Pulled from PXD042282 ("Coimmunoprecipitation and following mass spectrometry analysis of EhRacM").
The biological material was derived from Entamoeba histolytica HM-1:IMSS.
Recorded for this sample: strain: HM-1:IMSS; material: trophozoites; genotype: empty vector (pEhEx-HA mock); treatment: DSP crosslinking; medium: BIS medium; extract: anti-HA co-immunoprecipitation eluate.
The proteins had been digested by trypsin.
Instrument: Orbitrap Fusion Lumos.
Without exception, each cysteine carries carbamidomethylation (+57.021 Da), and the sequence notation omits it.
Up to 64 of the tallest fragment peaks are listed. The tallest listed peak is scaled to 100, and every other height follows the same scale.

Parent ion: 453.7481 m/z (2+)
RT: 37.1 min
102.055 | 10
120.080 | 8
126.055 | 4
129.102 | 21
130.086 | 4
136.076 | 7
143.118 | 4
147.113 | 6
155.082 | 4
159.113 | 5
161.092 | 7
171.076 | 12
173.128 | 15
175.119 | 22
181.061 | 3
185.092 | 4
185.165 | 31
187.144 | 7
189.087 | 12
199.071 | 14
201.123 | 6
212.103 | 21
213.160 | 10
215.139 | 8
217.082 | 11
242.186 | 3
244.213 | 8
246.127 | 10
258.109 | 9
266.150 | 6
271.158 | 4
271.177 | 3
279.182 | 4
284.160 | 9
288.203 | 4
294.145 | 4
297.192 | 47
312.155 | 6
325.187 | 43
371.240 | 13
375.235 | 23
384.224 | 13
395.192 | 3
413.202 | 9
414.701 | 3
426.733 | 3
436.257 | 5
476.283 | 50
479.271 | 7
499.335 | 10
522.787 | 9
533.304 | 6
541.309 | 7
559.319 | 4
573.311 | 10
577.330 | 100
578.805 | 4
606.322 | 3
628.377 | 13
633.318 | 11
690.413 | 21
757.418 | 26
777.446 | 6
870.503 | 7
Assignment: ESITTSIR
Confidence in the match: confident
Alternatives: n/a
PTMs: none; Elemental formula: C37H67N11O15; Precursor mass error: -0.2 ppm; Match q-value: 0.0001
Fragment ions:
577.330	y5
476.283	y4
375.235	y3
175.119	y1
690.413	y6
199.071	b2-18
189.087	a2
217.082	b2
102.055	a1
413.202	b4-18
777.446	y7
312.155	b3-18
559.319	y5-18
288.203	y2
271.177	y2-17
Likely also present: VLTSSIEEKPVR (3+, m/z 453.26): b2 213.160, y3 371.240, y4 499.335, y5 628.377, y6 757.418, y7 870.503